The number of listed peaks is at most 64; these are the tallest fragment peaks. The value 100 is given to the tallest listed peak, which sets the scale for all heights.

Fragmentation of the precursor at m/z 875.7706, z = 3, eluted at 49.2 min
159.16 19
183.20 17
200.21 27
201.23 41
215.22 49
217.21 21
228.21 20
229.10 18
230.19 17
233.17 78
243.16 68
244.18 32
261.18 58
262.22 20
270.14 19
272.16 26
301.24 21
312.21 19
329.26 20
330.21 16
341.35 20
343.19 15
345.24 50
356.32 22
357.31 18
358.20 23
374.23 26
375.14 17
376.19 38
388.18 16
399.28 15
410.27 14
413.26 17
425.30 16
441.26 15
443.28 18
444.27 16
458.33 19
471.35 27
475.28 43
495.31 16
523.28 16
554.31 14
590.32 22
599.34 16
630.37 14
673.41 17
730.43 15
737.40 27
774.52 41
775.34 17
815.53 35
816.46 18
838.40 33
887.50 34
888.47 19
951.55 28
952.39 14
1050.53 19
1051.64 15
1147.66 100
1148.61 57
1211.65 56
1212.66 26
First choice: IELSSSLQTDINLPYLTM[Oxidation]DSSGPK
Probability correct: 99%
Backbone bonds with an ion: 13 of 23
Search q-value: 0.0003
Species: Apis mellifera
Explained peaks: a2 at 215.22, b2 at 243.16, y2 at 244.18, y3 at 301.24, b3 at 356.32, y4 at 388.18, b4-H2O at 425.30, b4 at 443.28, y5 at 475.28, y6 at 590.32, b6-H2O at 599.34, b7 at 730.43, y7 at 737.40, y8 at 838.40, y9 at 951.55, y9 M+1 at 952.39, y11 at 1211.65, y11 M+1 at 1212.66

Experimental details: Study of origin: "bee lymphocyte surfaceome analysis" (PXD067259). The sample was sourced from Apis mellifera. Experimental condition: material: hemocytes; extract: cell-surface tryptic shaving peptides. The proteins were cleaved with trypsin. The peptide ions were fragmented by HCD; the mass spectrometer was Orbitrap Exploris 240. Fragment m/z values are accurate only to about 0.5.